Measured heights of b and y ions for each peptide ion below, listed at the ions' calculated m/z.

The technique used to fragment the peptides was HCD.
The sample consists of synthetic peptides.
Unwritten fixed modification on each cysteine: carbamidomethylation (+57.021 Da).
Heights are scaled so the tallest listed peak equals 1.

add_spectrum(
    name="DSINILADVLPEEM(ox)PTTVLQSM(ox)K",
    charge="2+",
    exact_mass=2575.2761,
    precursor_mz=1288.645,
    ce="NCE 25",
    Mz=[294.148, 316.150, 381.180, 430.193, 509.239, 543.277, 622.323, 656.361, 721.391, 727.398, 761.860, 818.402, 822.439, 842.425, 923.487, 925.450, 941.494, 1017.510, 1020.539, 1054.578, 1074.052, 1131.074, 1167.575, 1296.617, 1425.660, 1522.713, 1556.751, 1635.797, 1734.865, 1849.892, 1920.929],
    ab=[0.021, 0.016, 0.073, 0.077, 0.048, 0.154, 0.134, 0.107, 0.036, 0.098, 0.024, 0.024, 0.035, 0.146, 0.152, 0.014, 0.427, 0.014, 0.125, 0.246, 0.019, 0.016, 0.045, 0.028, 0.024, 1.000, 0.014, 0.232, 0.032, 0.047, 0.032],
    ann=["y2", "b3", "y3", "b4", "y4", "b5", "y5", "b6", "y6", "b7", "y13²⁺", "y14²⁺", "y7", "b8", "y8", "y16²⁺", "b9", "y18²⁺", "y9", "b10", "y19²⁺", "y20²⁺", "y10", "y11", "y12", "y13", "b14", "y14", "y15", "y16", "y17"]
)

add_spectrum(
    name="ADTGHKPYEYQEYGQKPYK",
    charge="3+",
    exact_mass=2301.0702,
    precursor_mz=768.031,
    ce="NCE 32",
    Mz=[147.113, 187.071, 288.119, 310.176, 354.177, 407.229, 435.709, 442.237, 482.199, 500.230, 506.759, 535.324, 570.788, 581.762, 610.294, 645.791, 652.320, 663.382, 710.312, 720.404, 791.844, 846.899, 870.410, 883.467, 910.946, 999.453, 1007.987, 1012.510, 1058.510, 1140.568, 1162.516, 1290.575, 1303.632, 1692.790],
    ab=[0.265, 0.233, 0.069, 0.230, 0.067, 1.000, 0.057, 0.280, 0.374, 0.106, 0.106, 0.269, 0.103, 0.337, 0.690, 0.192, 0.163, 0.086, 0.282, 0.690, 0.082, 0.248, 0.129, 0.879, 0.273, 0.292, 0.088, 0.712, 0.090, 0.160, 0.203, 0.086, 0.114, 0.078],
    ann=["y1", "b2", "b3", "y2", "b7²⁺", "y3", "b8²⁺", "y7²⁺", "b5", "b9²⁺", "y8²⁺", "y4", "y9²⁺", "b10²⁺", "b6", "b11²⁺", "y10²⁺", "y5", "b12²⁺", "y6", "b13²⁺", "y13²⁺", "b8", "y7", "y14²⁺", "b9", "y16²⁺", "y8", "y17²⁺", "y9", "b10", "b11", "y10", "y13"]
)

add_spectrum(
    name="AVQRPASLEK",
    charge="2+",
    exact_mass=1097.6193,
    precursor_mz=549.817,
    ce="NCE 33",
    Mz=[147.113, 171.113, 276.155, 299.171, 322.684, 355.701, 389.239, 412.243, 455.272, 464.764, 476.271, 476.764, 514.298, 623.362, 644.361, 710.394, 800.462, 823.478, 928.521, 952.521],
    ab=[0.711, 0.141, 0.289, 0.031, 0.018, 0.085, 0.087, 0.022, 0.213, 0.099, 0.058, 0.024, 0.083, 0.103, 0.151, 0.542, 0.119, 0.778, 0.301, 1.000],
    ann=["y1", "b2", "y2", "b3", "y6²⁺", "b7²⁺", "y3", "b8²⁺", "b4", "y8²⁺", "y4", "b9²⁺", "y9²⁺", "b6", "y6", "b7", "y7", "b8", "y8", "b9"]
)

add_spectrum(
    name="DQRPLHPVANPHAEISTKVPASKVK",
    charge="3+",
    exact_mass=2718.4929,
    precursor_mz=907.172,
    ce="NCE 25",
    Mz=[400.194, 564.799, 629.398, 681.855, 717.373, 728.466, 781.895, 796.462, 838.437, 856.561, 881.953, 987.063, 996.524, 1044.641, 1046.058, 1128.591, 1157.725],
    ab=[0.162, 0.274, 0.638, 0.543, 0.499, 0.281, 0.679, 0.579, 1.000, 0.243, 0.274, 0.356, 0.578, 0.530, 0.480, 0.364, 0.256],
    ann=["b3", "b10²⁺", "y6", "b12²⁺", "b13²⁺", "y7", "b14²⁺", "y15²⁺", "b15²⁺", "y8", "b16²⁺", "y19²⁺", "b18²⁺", "y10", "b19²⁺", "b10", "y11"]
)

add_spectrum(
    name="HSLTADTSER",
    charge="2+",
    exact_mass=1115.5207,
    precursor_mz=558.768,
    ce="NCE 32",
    Mz=[175.119, 225.098, 338.182, 439.230, 492.241, 607.268, 625.294, 678.305, 779.353, 892.437, 942.416, 979.469],
    ab=[0.167, 0.693, 0.091, 0.036, 0.335, 0.126, 0.056, 0.136, 0.468, 0.662, 0.022, 1.000],
    ann=["y1", "b2", "b3", "b4", "y4", "y5", "b6", "y6", "y7", "y8", "b9", "y9"]
)

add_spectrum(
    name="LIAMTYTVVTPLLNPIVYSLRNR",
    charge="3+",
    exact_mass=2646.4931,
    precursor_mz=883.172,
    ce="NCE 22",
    Mz=[175.119, 227.175, 298.213, 429.253, 530.301, 693.364, 777.959, 794.412, 808.442, 828.483, 878.017, 893.480, 927.552, 978.075, 992.549, 1059.607, 1093.596, 1110.131, 1175.651, 1211.170],
    ab=[0.058, 0.250, 0.323, 0.058, 0.113, 0.094, 0.563, 0.110, 0.035, 0.621, 1.000, 0.109, 0.416, 0.579, 0.074, 0.405, 0.047, 0.293, 0.094, 0.214],
    ann=["y1", "b2", "b3", "b4", "b5", "b6", "y13²⁺", "b7", "y6", "y14²⁺", "y15²⁺", "b8", "y16²⁺", "y17²⁺", "b9", "y18²⁺", "b10", "y19²⁺", "y20²⁺", "y21²⁺"]
)

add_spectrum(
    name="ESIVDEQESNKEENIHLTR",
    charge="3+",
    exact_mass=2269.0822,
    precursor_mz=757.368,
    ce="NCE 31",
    Mz=[175.119, 217.082, 263.658, 276.167, 330.166, 389.251, 506.265, 526.310, 570.312, 627.333, 639.394, 670.849, 735.371, 753.437, 799.400, 863.921, 882.479, 921.435, 970.969, 1011.522, 1027.511, 1139.617],
    ab=[0.168, 0.243, 0.100, 0.106, 0.188, 0.144, 0.035, 0.283, 0.040, 0.043, 0.068, 0.181, 0.264, 0.079, 0.185, 0.241, 0.106, 1.000, 0.649, 0.164, 0.144, 0.055],
    ann=["y1", "b2", "y4²⁺", "y2", "b3", "y3", "y8²⁺", "y4", "y9²⁺", "y10²⁺", "y5", "y11²⁺", "y12²⁺", "y6", "y13²⁺", "y14²⁺", "y7", "y15²⁺", "y16²⁺", "y8", "y17²⁺", "y9"]
)